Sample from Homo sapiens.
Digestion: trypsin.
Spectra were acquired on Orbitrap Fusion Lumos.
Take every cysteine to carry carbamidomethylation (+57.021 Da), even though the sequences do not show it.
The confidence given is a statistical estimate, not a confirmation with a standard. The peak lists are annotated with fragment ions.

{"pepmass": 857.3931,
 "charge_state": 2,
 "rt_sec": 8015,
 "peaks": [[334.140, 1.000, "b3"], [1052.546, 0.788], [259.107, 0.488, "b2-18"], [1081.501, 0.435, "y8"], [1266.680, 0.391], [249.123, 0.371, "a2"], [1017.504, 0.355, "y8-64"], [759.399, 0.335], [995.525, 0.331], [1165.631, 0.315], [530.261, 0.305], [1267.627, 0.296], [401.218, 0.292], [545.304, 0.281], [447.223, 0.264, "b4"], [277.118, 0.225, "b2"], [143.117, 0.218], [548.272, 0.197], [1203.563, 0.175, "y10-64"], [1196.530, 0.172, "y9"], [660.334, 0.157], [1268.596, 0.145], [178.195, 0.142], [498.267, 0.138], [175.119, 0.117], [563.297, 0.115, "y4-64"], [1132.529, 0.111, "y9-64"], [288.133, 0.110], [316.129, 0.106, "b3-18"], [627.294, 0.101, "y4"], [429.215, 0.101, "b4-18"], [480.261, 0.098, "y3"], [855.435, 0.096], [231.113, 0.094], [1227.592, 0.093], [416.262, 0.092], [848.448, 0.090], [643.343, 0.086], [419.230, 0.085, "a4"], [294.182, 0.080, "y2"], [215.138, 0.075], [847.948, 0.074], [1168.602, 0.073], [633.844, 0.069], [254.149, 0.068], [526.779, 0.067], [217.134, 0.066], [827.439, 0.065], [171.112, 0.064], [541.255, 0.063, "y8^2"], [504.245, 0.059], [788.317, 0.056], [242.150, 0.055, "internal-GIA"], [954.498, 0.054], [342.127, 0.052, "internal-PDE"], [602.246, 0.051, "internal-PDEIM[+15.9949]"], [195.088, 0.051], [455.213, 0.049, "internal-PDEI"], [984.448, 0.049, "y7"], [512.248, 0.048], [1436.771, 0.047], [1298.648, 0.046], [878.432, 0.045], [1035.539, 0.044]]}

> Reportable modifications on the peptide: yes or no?
Yes. Reportable: oxidation on M11.

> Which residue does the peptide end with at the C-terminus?
K, that is, lysine.

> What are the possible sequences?
1) EFGIADPDEIM[+15.9949]WFK, 99%

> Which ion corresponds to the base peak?
The peak at m/z 334.140 comes from b3, that is, the first 3 residues (EFG), charge 1+.